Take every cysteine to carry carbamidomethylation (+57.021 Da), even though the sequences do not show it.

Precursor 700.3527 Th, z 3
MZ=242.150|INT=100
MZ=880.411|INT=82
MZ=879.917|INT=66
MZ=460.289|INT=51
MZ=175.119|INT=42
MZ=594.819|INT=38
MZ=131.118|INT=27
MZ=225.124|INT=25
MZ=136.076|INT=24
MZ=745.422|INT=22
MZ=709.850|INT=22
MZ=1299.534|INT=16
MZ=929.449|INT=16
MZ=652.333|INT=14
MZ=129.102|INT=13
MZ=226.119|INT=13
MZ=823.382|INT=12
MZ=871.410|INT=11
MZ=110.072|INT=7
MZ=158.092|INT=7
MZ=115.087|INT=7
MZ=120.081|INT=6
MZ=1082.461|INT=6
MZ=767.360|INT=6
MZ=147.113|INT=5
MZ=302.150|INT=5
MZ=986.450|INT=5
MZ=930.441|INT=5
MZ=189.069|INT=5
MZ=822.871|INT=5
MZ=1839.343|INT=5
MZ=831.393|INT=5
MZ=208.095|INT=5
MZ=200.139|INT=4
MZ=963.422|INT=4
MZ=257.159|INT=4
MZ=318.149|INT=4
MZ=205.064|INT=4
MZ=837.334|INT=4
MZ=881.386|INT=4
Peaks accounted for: 175.119: y1 +R | 460.289: y4 +SVV | 745.422: y7 +AVD | 594.819: y11++ | 652.333: y12++ +D | 709.850: y13++ +D | 767.360: y14++ +D | 831.393: y15++ +Q | 879.917: y16++ +P | 929.449: y17++ +V | 242.150: b2 +IQ | 158.092: y1-NH3 | 257.159: y2-NH3 | 822.871: y15-NH3++ | 871.410: y16-NH3++ | 225.124: b2-NH3 | 226.119: int(PQ) | 880.411: y16++ isotope
Possible peptides:
1. IQVPQDDDARTDAVDSVVR (high)
PTMs: none; Elemental formula: C86H143N27O34; Calculated monoisotopic mass: 2098.0291 Da; Mass error: +3.4 ppm; Explained intensity: 75%; Cleavages seen: 10 of 18; Taxon: Homo sapiens; Precursor neutral mass: 2098.036 Da; Order taken from the database: I1-Q2, A9-D12, A13-D15, S16-V18

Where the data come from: Origin (species): Homo sapiens. Sample conditions: strain: primary human umbilical vein endothelial cells (HUVEC); material: cells; extract: nuclear protein fraction; treatment: untreated control; method: Q Exactive, data-dependent label-free. The peptide ions were fragmented by HCD.